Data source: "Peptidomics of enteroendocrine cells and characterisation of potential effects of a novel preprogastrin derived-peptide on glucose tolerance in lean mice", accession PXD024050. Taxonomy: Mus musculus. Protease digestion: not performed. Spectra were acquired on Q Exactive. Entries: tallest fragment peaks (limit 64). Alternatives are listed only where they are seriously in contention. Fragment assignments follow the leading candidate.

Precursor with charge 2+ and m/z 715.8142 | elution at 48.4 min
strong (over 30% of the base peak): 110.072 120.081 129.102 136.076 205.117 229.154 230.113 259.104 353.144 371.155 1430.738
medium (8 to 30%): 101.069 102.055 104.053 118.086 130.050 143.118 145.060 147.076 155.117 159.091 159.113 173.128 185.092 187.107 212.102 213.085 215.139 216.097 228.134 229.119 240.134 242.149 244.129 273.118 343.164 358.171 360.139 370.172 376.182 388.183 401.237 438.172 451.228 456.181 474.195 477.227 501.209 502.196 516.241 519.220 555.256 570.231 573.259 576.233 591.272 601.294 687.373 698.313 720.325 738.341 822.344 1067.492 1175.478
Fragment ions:
- 371.155: b4-NH3
- 205.117: y2
- 120.081: imm. F
- 230.113: b2
- 259.104: GGGS internal
- 573.259: y8-H2O
- 358.171: y5-H2O
- 118.086: y1
- 187.107: y2-H2O
- 501.209: b5-H2O
- 244.129: y3-H2O
- 212.102: b2-H2O
- 519.220: b5
- 591.272: y8
- 502.196: b5-NH3
- 370.172: b4-H2O
- 104.053: imm. M
- 376.182: y5
- 216.097: GGT internal
- 738.341: y9
- 213.085: b2-NH3
- 516.241: y7-H2O
- 388.183: b4
- 477.227: y6
- 822.344: b8-H2O
- 273.118: GGTG internal
- 720.325: y9-H2O
Top candidate: QTSAMSSFGGTGGGSV (prob. 99%)
PTMs: none
Formula: C57H91N17O24S
Monoisotopic mass: 1429.6144 Da
Intensity explained: 42%
Bonds covered: 9 of 15
Neutral mass: 1429.614 Da
Order not shown by the fragments: Q1-T2, S3-A4